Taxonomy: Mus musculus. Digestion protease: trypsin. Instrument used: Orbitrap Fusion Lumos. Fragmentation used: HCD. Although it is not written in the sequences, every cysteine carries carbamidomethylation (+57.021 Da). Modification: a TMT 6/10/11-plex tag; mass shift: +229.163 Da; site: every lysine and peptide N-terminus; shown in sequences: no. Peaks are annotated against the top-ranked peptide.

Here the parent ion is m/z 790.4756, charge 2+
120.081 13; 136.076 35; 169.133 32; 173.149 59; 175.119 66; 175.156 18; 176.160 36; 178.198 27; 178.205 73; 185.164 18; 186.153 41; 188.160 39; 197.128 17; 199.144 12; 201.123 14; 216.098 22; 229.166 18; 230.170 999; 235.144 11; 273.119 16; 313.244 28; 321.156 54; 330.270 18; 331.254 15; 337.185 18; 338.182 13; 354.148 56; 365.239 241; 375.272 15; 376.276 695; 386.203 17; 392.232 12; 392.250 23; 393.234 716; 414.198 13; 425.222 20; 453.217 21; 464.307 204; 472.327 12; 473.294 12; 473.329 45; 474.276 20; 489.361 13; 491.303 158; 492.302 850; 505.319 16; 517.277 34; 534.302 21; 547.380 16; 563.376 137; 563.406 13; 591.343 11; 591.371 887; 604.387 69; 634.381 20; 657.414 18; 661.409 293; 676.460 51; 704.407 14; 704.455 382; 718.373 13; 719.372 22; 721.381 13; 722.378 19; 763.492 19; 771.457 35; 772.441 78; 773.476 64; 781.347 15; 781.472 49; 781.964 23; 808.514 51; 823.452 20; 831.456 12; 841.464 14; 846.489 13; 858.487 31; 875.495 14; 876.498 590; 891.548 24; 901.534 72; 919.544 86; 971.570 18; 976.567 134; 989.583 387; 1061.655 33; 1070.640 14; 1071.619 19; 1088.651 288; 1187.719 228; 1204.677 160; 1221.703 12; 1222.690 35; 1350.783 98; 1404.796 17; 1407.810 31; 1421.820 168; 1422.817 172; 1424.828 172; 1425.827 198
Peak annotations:
| m/z | ion |
|---|---|
| 376.28 | y1+ +K |
| 491.30 | y2+ +D |
| 604.39 | y3+ +L |
| 661.41 | y4+ +G |
| 876.50 | y6+ +SQ |
| 989.58 | y7+ +I |
| 1088.65 | y8+ +V |
| 1187.72 | y9+ +V |
| 393.23 | b1+ +Y |
| 492.30 | b2+ +V |
| 591.37 | b3+ +V |
| 704.46 | b4+ +I |
| 919.54 | b6+ +SQ |
| 976.57 | b7+ +G |
| 1204.68 | b9+ +LD |
| 473.29 | y2-H2O+ |
| 474.28 | y2-NH3+ |
| 771.46 | y5-H2O+ |
| 772.44 | y5-NH3+ |
| 858.49 | y6-H2O+ |
| 971.57 | y7-H2O+ |
| 1070.64 | y8-H2O+ |
| 773.48 | b5-H2O+ |
| 901.53 | b6-H2O+ |
| 365.24 | a1+ |
| 464.31 | a2+ |
| 563.38 | a3+ |
| 676.46 | a4+ |
| 891.55 | a6+ |
| 781.47 | precursor-H2O++ |
| 781.96 | precursor-NH3++ |
| 199.14 | int. VV |
| 201.12 | int. IS |
| 216.10 | int. SQ |
| 273.12 | int. SQG |
| 386.20 | int. ISQG |
| 414.20 | int. QGLD |
| 136.08 | imm Y |
| 230.17 | whole tag |
Leading candidate: YVVISQGLDK (0.99)
Modified residues: only the fixed ones | Elemental formula: C67[13C]8H124N14[15N]2O20 | Monoisotopic mass: 1578.9387 Da | Intensity explained: 79% | Cleavages seen: 8 of 9 | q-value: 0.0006 | Protein: Prolow-density lipoprotein receptor-related protein 1 (Lrp1, Q91ZX7) | Organism: Mus musculus | Order not shown by the fragments: S5-Q6